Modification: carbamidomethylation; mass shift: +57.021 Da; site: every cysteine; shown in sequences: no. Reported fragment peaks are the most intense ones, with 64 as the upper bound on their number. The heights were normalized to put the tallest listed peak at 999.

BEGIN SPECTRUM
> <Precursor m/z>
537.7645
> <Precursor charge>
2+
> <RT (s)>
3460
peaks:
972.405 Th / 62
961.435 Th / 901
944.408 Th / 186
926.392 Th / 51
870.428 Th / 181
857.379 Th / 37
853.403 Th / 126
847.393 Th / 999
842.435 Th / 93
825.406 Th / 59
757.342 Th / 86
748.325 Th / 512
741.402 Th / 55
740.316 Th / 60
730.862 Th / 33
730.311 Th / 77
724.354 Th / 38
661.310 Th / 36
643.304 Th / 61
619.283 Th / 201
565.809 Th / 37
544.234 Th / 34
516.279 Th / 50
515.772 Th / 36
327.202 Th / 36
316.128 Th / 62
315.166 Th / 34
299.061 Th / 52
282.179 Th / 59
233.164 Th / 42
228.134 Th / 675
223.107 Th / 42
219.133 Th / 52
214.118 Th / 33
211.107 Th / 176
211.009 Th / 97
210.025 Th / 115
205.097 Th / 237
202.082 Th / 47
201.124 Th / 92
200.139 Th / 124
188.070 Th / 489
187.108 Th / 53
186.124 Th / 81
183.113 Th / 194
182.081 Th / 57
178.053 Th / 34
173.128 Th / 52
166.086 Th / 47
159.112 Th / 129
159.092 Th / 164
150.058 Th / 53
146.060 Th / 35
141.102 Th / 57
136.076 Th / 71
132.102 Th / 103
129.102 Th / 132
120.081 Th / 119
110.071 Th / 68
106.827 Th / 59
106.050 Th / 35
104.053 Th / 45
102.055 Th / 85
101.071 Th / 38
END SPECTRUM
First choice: INVEREEW
Match confidence: 0.99
Modified residues: none
Calculated monoisotopic mass: 1073.5142 Da
Mass error: +0.3 ppm
Cleavages seen: 5 of 7
What each peak is: y_6 (847.393), y_7 (961.435), b_2 (228.134), y_5 (748.325), y_1 (205.097), y_4 (619.283), y_7-NH3 (944.408), b_7 (870.428), b_2-NH3 (211.107), imm(W) (159.092), b_7-NH3 (853.403), a_2 (200.139), a_7 (842.435), imm(E) (102.055), internal NV-CO (186.124), y_5-H2O (730.311), y_2-H2O (316.128), b_6-NH3 (724.354), b_3 (327.202), internal EREE (544.234), internal NV (214.118)

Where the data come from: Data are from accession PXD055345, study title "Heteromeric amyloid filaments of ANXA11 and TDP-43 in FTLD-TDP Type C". Derived from Homo sapiens. Conditions of this sample: material: prefrontal cortex, sarkosyl-insoluble filament extract; clinical group: FTLD-TDP type C; extract: sarkosyl-insoluble, chymotrypsin digest; fraction: 1. Proteins were subjected to digestion with chymotrypsin. The mass spectrometer used was Q Exactive Plus, with HCD as the fragmentation method.